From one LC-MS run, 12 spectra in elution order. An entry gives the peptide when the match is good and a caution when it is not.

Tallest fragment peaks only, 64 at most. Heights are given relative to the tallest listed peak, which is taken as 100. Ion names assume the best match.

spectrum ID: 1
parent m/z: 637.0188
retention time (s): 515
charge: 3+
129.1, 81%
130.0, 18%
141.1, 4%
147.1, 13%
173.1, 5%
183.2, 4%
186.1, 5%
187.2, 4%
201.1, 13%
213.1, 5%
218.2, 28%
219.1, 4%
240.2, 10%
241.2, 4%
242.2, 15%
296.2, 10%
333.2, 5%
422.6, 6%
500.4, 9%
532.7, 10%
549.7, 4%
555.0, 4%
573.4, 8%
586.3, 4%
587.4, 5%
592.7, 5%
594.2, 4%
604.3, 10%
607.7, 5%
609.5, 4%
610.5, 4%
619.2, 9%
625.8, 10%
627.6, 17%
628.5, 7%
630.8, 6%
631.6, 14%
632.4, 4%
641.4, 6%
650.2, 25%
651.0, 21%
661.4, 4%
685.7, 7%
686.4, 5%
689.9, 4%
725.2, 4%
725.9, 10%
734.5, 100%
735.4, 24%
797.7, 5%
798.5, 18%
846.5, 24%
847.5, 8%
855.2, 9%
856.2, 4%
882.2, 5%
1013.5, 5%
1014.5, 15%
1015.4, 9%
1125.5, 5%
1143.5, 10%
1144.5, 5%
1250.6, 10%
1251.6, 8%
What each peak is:
129.1 y1-H2O
147.1 y1
173.1 a2
183.2 b2-H2O
201.1 b2
218.2 y2
296.2 b3-H2O
333.2 y3
532.7 y14(3+)
604.3 y16(3+)
641.4 y11-H2O(2+)
650.2 y11(2+)
685.7 y12(2+)
734.5 y13(2+)
798.5 y14(2+)
846.5 b15(2+)
855.2 y15(2+)
882.2 b16(2+)
Rank 1: VTIKPAPETEKRPQ(deam)DAK (prob. 85%); something else (prob. 15%)

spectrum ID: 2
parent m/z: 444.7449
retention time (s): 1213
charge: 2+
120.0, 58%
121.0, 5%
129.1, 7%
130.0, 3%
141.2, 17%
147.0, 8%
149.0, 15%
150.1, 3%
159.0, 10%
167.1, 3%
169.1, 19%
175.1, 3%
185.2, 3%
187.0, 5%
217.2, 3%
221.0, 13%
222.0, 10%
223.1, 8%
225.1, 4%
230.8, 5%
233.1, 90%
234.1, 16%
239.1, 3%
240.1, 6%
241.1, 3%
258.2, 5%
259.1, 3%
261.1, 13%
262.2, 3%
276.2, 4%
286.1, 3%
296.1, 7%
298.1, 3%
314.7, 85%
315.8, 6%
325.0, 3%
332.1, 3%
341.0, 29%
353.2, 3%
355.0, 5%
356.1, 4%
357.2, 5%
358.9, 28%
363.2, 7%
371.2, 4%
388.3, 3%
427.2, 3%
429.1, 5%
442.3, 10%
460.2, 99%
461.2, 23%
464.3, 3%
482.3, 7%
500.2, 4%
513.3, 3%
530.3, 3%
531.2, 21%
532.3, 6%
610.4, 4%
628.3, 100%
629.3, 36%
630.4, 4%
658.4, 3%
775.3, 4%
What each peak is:
120.0 F immonium
129.1 y1-H2O
147.0 y1
233.1 a2
261.1 b2
276.2 y2
314.7 y6(2+)
363.2 y3
429.1 b4
442.3 y4-H2O
460.2 y4
461.2 y4 13C
513.3 y5-H2O
531.2 y5
532.3 y5 13C
610.4 y6-H2O
628.3 y6
629.3 y6 13C
775.3 y7
Rank 1: LFPAPSEK (prob. 90%)

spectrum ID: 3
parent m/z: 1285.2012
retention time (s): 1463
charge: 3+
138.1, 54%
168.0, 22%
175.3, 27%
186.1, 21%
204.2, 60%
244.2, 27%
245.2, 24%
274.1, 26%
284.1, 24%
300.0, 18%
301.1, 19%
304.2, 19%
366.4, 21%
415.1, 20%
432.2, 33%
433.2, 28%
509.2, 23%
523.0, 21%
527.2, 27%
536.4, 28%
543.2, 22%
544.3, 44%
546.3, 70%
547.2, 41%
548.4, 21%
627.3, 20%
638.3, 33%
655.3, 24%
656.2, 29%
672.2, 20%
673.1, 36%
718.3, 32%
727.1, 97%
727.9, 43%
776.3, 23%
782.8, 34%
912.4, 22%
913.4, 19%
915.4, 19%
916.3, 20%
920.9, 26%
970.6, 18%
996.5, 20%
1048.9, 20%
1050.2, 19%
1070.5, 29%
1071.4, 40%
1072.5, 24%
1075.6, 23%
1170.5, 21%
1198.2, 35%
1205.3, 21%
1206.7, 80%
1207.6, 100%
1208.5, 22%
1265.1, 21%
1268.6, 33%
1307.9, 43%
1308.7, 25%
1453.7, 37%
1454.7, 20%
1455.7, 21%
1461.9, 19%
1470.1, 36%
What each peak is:
244.2 b2
274.1 y4(2+)
284.1 b3-NH3
301.1 b3
304.2 y2
415.1 b4
432.2 y3
536.4 y9(2+)
543.2 b5
547.2 y4
672.2 b6
776.3 y6
913.4 y7
915.4 b8
996.5 y8-H2O
1071.4 y9
1170.5 y10
1307.9 y23(2+)
1453.7 y13
1454.7 y13 13C
1470.1 y26(2+)
Rank 1: DQGNQEQDPNISN(deam)GEEEEEKEPGEVGTHNDN(deam)QER (prob. 25%); DQGNQEQDPNISN(deam)GEEEEEKEPGEVGTHNDNQ(deam)ER (prob. 15%); DQGNQ(deam)EQDPNISNGEEEEEKEPGEVGTHNDN(deam)QER (prob. 15%); DQGNQ(deam)EQDPNISNGEEEEEKEPGEVGTHNDNQ(deam)ER (prob. 10%); something else (prob. 35%)

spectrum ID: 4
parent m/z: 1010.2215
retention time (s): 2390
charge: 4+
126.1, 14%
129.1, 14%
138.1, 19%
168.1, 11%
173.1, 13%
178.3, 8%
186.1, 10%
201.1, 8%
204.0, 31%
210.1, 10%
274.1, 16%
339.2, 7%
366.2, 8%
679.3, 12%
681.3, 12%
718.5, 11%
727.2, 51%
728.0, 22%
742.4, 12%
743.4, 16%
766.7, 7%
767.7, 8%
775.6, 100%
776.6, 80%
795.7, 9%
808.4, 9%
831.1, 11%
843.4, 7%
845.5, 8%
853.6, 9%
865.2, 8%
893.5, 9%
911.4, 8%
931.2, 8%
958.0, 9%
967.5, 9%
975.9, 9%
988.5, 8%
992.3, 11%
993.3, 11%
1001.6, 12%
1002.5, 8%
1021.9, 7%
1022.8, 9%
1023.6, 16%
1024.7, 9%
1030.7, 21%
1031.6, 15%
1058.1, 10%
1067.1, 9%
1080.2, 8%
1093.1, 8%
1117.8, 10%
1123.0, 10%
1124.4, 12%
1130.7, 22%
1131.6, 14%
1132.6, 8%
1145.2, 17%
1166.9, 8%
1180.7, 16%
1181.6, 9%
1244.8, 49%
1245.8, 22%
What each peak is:
129.1 y1-H2O
173.1 a2
201.1 b2
681.3 b6
727.2 y13(2+)
742.4 y6
775.6 y14(2+)
843.4 y7
865.2 a8
893.5 b8
931.2 b17(2+)
1023.6 b19(2+)
1058.1 b20-H2O(2+)
1067.1 b20(2+)
1180.7 b22(2+)
1244.8 b23(2+)
Rank 1: SLPMDHPDSSQ(deam)HGPPFEGQSQVQPPPSQEATPLQQEK as its M+1 isotope (prob. 70%); SLPMDHPDSSQHGPPFEGQSQVQPPPSQ(deam)EATPLQQEK as its M+1 isotope (prob. 15%); something else (prob. 15%)

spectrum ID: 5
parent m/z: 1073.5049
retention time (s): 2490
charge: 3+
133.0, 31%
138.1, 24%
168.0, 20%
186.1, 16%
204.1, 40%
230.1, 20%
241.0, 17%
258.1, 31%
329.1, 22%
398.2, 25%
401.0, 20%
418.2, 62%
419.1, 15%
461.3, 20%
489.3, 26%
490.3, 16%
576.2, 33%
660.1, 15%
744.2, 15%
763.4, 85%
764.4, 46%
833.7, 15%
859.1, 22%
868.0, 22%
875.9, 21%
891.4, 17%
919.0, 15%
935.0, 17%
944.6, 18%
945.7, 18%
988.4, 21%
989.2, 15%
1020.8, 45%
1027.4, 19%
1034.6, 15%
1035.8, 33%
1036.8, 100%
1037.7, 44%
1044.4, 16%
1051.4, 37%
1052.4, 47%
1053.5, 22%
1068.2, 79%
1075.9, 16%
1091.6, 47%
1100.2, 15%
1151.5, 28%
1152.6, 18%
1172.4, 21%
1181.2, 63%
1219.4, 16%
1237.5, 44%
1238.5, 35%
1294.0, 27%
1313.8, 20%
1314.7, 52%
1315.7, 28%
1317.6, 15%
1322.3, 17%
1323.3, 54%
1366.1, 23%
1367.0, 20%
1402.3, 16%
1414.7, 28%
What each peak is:
133.0 a1
230.1 a2
258.1 b2
418.2 b3 or y4
489.3 b4
576.2 b5
763.4 y7
764.4 y7 13C
875.9 y15(2+) or y23-H2O(3+)
919.0 y16(2+)
944.6 b17-H2O(2+)
1051.4 y9
1237.5 y21(2+)
1294.0 y22(2+)
1313.8 y11 or y23-NH3(2+)
1322.3 y23(2+)
1366.1 y24(2+)
Rank 1: C(cam)PC(cam)ASGLLC(cam)Q(deam)PHSHSLVYVC(cam)KPTFVGSR (prob. 35%); C(cam)PC(cam)ASGLLC(cam)QPHSHSLVYVC(cam)KPTFVGSR(cit) (prob. 20%); something else (prob. 45%)

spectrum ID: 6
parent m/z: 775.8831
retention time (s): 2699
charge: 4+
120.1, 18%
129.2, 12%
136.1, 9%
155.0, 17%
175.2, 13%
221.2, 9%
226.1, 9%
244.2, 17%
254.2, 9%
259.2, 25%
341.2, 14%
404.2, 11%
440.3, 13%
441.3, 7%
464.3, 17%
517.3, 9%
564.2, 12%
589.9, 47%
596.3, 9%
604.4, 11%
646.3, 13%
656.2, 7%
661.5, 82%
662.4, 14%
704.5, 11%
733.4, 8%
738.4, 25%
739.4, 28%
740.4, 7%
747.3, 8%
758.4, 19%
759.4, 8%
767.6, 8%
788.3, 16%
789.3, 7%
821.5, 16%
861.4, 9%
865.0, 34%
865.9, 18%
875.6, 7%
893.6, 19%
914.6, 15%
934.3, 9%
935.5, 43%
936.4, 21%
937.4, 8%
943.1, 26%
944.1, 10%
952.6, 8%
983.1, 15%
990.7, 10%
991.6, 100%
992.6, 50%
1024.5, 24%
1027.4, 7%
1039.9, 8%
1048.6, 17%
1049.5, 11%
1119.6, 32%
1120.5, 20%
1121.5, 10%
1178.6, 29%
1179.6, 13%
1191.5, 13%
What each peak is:
120.1 F immonium
175.2 y1
259.2 y4(2+)
404.2 y3
440.3 b4-H2O
517.3 y4
596.3 y10(2+)
604.4 y5
656.2 b6-NH3
661.5 y18(3+)
704.5 y12(2+)
733.4 y6
788.3 b7
789.3 b7 13C
821.5 y14(2+)
861.4 y7
865.0 y15(2+)
914.6 y16(2+)
935.5 b8
936.4 b8 13C
943.1 y17(2+)
990.7 y8
991.6 y18(2+)
1027.4 y19(2+)
1048.6 b9
1049.5 b9 13C
1119.6 b10
1191.5 y10
Rank 1: KLSENTDFLAPGVSSFTDSNQ(deam)QESITKR (prob. 80%); KLSENTDFLAPGVSSFTDSN(deam)QQESITKR (prob. 10%); KLSENTDFLAPGVSSFTDSNQQ(deam)ESITKR (prob. 5%)

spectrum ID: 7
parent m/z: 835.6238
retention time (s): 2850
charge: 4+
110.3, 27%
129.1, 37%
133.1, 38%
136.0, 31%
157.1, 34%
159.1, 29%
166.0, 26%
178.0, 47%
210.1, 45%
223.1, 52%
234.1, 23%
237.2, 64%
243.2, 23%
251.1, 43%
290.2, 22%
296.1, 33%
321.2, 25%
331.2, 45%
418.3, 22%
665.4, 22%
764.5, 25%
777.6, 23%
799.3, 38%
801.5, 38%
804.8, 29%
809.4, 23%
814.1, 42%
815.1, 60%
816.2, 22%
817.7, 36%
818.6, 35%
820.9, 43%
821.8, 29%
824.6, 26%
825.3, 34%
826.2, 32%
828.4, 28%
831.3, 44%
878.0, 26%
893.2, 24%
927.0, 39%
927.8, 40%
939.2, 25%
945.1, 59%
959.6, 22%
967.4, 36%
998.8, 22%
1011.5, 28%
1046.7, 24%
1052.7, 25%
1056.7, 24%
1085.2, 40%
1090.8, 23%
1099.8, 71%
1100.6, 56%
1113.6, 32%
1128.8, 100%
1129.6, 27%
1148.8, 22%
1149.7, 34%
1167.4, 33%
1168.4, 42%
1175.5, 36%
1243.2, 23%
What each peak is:
110.3 H immonium
129.1 y1-H2O
136.0 Y immonium
157.1 a2
159.1 W immonium
166.0 y3(2+)
234.1 y2
331.2 y3
418.3 y4
777.6 y7
828.4 y21(3+)
831.3 precursor-H2O(4+)
927.0 y16(2+)
945.1 y24(3+)
1011.5 y9
1052.7 y26(3+)
1085.2 y27(3+)
1099.8 y19(2+)
1148.8 y20(2+)
Rank 1: SPC(cam)YGYQ(deam)WVSEEHEEAHHTAYLVFSPSK (prob. 35%); SPC(cam)YGYQWVSEEHEEAHHTAYLVFSPSK as its M+1 isotope (prob. 30%); something else (prob. 35%)

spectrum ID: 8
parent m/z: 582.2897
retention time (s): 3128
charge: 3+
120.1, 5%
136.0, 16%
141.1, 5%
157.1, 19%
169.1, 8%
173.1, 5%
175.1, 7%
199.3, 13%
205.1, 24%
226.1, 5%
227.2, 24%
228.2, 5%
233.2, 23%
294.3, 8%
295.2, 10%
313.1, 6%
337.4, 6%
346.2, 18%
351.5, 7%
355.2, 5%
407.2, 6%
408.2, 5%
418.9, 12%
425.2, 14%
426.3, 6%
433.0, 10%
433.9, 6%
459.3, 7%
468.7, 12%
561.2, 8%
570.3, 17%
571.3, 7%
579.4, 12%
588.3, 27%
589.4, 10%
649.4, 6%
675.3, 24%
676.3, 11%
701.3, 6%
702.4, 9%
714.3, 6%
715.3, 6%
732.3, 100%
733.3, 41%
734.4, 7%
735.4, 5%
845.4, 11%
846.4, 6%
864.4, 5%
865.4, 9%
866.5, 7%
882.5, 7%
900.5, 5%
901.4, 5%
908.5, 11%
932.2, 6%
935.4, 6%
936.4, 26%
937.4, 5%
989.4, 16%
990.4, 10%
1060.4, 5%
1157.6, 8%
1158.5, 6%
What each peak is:
136.0 Y immonium
157.1 y1-H2O
175.1 y1
205.1 a2
233.2 b2
346.2 b3
425.2 y3
459.3 b4
579.4 y11(2+) or b12(2+)
588.3 y4 or b5
675.3 y5
676.3 y5 13C
714.3 y6-H2O
732.3 y6
733.3 y6 13C
845.4 y7
846.4 y7 13C
882.5 b9-H2O
900.5 b9
989.4 y9
990.4 y9 13C
1060.4 y10
Rank 1: TMLLQ(deam)PAGSLGSYSYR (prob. 95%)
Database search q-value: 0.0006

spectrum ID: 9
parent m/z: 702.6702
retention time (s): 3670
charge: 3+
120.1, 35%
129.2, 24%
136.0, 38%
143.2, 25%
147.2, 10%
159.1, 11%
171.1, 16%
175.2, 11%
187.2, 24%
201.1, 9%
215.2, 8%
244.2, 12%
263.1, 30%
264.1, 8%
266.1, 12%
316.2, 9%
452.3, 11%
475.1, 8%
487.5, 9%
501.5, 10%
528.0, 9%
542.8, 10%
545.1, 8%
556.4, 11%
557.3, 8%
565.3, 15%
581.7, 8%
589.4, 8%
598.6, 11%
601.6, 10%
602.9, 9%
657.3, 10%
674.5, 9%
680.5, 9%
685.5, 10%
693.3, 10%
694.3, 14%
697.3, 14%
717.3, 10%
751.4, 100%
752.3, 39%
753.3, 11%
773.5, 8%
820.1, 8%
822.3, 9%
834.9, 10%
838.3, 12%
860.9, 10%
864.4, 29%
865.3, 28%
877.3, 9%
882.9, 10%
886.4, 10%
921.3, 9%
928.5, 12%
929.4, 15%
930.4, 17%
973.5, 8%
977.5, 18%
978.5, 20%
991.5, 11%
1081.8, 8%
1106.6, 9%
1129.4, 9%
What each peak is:
136.0 Y immonium
143.2 a2
171.1 b2
175.2 y1
316.2 b3-H2O
452.3 y3
565.3 y4
694.3 y5
751.4 y6
752.3 y6 13C
838.3 b8
864.4 y7
977.5 y8
1129.4 b10
Rank 1: AVYTCNEGYQLLGEINYR (prob. 99%)
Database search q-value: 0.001

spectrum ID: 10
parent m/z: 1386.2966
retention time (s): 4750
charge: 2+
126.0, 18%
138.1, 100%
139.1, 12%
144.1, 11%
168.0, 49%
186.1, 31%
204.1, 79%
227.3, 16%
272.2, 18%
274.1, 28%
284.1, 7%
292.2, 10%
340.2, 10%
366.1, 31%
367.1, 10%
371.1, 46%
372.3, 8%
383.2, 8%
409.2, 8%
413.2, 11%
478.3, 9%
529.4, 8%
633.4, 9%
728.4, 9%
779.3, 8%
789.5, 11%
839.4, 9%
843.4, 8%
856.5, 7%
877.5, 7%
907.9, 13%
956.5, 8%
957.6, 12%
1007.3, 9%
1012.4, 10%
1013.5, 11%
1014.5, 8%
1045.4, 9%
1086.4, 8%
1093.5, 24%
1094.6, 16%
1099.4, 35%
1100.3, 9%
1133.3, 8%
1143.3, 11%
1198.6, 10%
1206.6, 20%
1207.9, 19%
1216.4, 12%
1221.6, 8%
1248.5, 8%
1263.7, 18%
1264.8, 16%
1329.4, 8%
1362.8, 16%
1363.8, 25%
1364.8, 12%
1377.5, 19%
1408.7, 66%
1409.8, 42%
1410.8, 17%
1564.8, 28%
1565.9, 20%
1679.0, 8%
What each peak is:
227.3 b2
272.2 y2
340.2 b3
371.1 y3
372.3 y3 13C
728.4 y6
856.5 y7
907.9 y17(2+)
956.5 b9
957.6 y18(2+)
1007.3 y19(2+)
1012.4 y9
1093.5 b10 or y10-H2O
1099.4 y21(2+)
1198.6 y11
1206.6 b11
1216.4 y23(2+)
1263.7 b12
1264.8 b12 13C
1329.4 y25(2+)
1362.8 b13
1408.7 y13
1409.8 y13 13C
1564.8 y15
1565.9 y15 13C
Rank 1: LLLFSPSVVHLGVPLSVGVQLQ(deam)DVPR as its M+1 isotope (prob. 80%); LLLFSPSVVHLGVPLSVGVQ(deam)LQDVPR as its M+1 isotope (prob. 5%)

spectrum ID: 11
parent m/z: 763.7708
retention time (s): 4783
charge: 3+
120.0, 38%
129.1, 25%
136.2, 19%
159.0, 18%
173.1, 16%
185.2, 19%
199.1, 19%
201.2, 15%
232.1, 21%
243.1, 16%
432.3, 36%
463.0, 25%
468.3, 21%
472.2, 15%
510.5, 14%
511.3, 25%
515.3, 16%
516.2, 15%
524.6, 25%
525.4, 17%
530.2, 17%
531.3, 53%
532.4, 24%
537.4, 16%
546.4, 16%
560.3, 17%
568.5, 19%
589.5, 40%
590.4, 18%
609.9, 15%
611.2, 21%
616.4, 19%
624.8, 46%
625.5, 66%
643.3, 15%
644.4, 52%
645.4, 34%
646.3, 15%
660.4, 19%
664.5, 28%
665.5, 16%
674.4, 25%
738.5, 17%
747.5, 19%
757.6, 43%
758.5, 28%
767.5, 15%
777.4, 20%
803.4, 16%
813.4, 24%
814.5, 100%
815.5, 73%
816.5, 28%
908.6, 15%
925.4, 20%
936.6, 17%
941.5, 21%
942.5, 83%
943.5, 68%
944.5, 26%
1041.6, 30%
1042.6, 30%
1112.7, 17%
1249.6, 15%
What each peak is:
201.2 a2
232.1 y2
432.3 y4
468.3 b9(2+)
531.3 y5
532.4 y5 13C
589.5 b11(2+)
624.8 b12(2+)
644.4 y6
664.5 b6
665.5 b6 13C
674.4 b13(2+)
738.5 b14(2+)
777.4 b7
813.4 y16(2+)
814.5 y8
942.5 y9
1041.6 y10
1112.7 y11
Rank 1: LDAHKVLSALQ(deam)AVQGLLVAQ(deam)GR (prob. 85%); something else (prob. 15%)
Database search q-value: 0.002

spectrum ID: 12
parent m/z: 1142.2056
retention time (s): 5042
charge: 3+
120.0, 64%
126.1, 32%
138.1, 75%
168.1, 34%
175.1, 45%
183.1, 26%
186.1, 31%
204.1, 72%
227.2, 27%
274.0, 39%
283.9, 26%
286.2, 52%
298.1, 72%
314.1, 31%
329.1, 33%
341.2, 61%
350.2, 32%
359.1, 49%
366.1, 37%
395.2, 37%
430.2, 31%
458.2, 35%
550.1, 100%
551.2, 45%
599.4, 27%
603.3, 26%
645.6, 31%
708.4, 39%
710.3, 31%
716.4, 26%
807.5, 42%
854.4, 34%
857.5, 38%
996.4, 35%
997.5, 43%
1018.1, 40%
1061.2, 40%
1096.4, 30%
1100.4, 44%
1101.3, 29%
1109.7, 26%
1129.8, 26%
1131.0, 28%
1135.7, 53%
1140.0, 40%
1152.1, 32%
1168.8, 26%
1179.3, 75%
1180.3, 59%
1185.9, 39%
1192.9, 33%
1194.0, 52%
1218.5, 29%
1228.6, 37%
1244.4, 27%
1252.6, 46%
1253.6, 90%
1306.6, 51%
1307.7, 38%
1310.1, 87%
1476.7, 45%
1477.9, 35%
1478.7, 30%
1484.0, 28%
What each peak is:
120.0 F immonium
175.1 y1
359.1 b4
458.2 b5
710.3 y11(2+)
807.5 y13(2+) or b7
996.4 y8
1100.4 y19(2+)
1135.7 y20(2+)
1179.3 y21(2+)
1252.6 y22(2+)
1306.6 y10
1307.7 y10 13C
1476.7 y12
1477.9 y12 13C
1484.0 y25(2+)
Rank 1: GDSVVWYLFSAGNEADVHGIYFSGNTYLWR as its M+1 isotope (prob. 50%); GDSVVWYLFSAGNEADVHGIYFSGN(deam)TYLWR (prob. 20%); GDSVVWYLFSAGN(deam)EADVHGIYFSGNTYLWR (prob. 10%); something else (prob. 20%)

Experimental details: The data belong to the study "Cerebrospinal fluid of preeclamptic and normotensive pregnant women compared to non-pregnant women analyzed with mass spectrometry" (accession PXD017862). The sample derives from Homo sapiens. The digestion used trypsin. Spectra were recorded on Orbitrap Fusion Lumos using HCD fragmentation. Fragment tolerance: 0.5 m/z.